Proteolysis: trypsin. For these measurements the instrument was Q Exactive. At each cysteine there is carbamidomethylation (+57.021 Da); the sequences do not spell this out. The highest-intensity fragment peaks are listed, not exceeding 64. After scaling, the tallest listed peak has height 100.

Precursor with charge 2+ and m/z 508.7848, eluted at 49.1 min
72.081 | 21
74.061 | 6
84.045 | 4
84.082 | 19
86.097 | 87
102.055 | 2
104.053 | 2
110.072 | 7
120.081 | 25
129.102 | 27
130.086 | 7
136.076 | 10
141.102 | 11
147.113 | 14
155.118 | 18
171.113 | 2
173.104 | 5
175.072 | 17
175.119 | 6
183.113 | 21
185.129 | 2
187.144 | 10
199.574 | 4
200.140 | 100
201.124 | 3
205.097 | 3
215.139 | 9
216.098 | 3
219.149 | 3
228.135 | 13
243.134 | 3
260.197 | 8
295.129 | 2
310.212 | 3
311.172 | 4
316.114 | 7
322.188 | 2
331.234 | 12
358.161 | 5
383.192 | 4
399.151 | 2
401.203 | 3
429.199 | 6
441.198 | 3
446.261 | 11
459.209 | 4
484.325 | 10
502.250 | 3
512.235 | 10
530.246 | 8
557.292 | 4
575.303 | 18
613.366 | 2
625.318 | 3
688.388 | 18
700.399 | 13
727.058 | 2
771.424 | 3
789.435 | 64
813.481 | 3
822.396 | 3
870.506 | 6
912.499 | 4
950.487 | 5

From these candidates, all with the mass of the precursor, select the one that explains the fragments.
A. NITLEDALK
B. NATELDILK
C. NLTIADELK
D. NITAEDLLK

A.

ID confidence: 99%
Peak labels:
- 74.06: imm. T
- 84.05: imm. E-18
- 84.08: imm. K-17
- 86.10: imm. L/I
- 102.06: imm. E
- 129.10: y1-18
- 130.09: y1-17
- 147.11: y1
- 185.13: AL internal
- 187.14: IT-28 internal
- 200.14: a2
- 215.14: IT internal
- 228.14: b2
- 243.13: LE internal
- 260.20: y2
- 311.17: b3-18
- 316.11: EDA internal
- 331.23: y3
- 358.16: LED internal
- 429.20: LEDA internal
- 446.26: y4
- 459.21: TLED internal
- 557.29: y5-18
- 575.30: y5
- 688.39: y6
- 771.42: y7-18
- 789.44: y7